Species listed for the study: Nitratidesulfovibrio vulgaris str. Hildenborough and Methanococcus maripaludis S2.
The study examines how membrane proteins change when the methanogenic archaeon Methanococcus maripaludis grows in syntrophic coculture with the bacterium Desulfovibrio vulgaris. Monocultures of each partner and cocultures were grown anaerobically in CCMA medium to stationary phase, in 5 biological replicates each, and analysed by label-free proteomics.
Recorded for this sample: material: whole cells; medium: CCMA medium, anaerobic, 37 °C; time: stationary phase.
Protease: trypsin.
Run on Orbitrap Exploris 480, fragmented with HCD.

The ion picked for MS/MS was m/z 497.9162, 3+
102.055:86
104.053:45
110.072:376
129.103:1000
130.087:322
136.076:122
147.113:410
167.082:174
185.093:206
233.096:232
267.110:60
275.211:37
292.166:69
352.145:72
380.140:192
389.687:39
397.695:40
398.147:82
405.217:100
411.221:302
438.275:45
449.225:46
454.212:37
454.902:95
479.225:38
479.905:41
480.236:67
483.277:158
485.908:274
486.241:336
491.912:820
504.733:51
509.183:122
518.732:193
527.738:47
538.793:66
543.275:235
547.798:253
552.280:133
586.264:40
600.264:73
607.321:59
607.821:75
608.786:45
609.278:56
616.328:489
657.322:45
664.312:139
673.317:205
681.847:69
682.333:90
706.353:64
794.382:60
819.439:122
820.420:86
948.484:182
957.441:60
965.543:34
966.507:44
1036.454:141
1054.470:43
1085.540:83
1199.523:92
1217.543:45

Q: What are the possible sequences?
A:
1. EMHEIREEYKK, 0.99

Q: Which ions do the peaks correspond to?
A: 147.113 [y1], 275.211 [y2], 438.275 [y3], 965.543 [y7], 483.277 [y7^2], 547.798 [y8^2], 616.328 [y9^2], 411.221 [y9^3], 681.847 [y10^2], 454.902 [y10^3], 398.147 [b3], 1054.470 [b8], 527.738 [b8^2], 1217.543 [b9], 609.278 [b9^2], 673.317 [b10^2], 129.103 [y1-H2O], 130.087 [y1-NH3], 538.793 [y8-H2O^2], 607.321 [y9-H2O^2], 607.821 [y9-NH3^2], 380.140 [b3-H2O], 509.183 [b4-H2O], 389.687 [b6-H2O^2], 454.212 [b7-H2O^2], 1036.454 [b8-H2O], 518.732 [b8-H2O^2], 1199.523 [b9-H2O], 600.264 [b9-H2O^2], 664.312 [b10-H2O^2], 102.055 [a1], 233.096 [a2], 491.912 [precursor-H2O^3], 267.110 [HE internal], 292.166 [YK internal], 104.053 [imm(M)], 110.072 [imm(H)], 136.076 [imm(Y)]